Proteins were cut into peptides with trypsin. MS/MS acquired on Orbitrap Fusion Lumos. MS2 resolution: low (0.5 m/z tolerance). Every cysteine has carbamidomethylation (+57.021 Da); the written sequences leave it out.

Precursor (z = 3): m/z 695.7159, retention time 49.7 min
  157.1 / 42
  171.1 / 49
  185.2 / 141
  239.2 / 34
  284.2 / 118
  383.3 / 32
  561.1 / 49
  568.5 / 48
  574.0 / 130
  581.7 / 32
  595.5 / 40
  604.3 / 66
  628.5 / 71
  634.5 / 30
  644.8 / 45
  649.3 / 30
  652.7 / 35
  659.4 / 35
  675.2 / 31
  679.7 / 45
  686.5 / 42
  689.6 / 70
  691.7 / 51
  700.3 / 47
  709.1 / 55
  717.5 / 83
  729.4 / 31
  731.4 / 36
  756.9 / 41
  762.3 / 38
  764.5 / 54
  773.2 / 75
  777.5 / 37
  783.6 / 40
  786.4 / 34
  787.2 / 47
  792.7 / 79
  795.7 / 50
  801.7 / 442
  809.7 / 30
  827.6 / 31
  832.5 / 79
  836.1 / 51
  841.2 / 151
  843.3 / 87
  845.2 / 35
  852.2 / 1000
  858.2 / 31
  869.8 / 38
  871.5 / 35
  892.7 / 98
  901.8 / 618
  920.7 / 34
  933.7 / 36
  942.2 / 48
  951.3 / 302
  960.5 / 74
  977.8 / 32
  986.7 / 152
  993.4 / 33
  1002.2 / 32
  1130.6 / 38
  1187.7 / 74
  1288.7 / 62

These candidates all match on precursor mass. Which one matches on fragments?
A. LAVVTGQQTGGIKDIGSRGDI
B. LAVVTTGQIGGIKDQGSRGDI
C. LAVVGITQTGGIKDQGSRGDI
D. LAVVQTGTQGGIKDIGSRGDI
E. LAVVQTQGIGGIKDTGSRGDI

Candidate A, LAVVTGQQTGGIKDIGSRGDI.

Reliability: 0.99
Assignments:
- 852.2: y17^2
- 901.8: y18^2
- 801.7: y16^2
- 951.3: y19^2
- 986.7: y20^2
- 185.2: b2
- 284.2: b3
- 892.7: y18-H2O^2
- 843.3: y17-H2O^2 or y17-NH3^2
- 717.5: y7
- 832.5: y8
- 960.5: y9
- 1187.7: y12
- 604.3: y6
- 1288.7: y13
- 709.1: y14^2
- 644.8: y13^2
- 157.1: a2
- 1130.6: y11
- 383.3: b4